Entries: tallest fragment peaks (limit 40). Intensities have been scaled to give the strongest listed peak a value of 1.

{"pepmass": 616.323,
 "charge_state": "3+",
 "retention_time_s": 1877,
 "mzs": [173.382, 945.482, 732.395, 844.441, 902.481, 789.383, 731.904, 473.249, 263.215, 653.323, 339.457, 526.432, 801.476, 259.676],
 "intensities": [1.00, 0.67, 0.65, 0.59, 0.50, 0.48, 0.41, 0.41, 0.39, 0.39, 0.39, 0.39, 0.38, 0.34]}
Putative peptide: RPYTDGVITGFGTIHGR - 60%
Observed mass: 1845.947 Da
Identified fragments: 473.25: y9 2+, 789.38: b7, 844.44: y8, 902.48: b8, 945.48: y9

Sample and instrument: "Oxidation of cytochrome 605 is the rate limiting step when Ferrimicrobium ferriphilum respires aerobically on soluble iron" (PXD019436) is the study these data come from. Sampled organism(s): Ferrimicrobium acidiphilum DSM 19497. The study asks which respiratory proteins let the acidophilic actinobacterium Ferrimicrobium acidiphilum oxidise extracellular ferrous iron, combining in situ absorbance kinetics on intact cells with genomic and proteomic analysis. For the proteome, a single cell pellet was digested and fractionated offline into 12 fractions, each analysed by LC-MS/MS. Sample details: strain: DSM 19497; material: cells. Digestion of the proteins employed trypsin. Acquired on Orbitrap Fusion with HCD.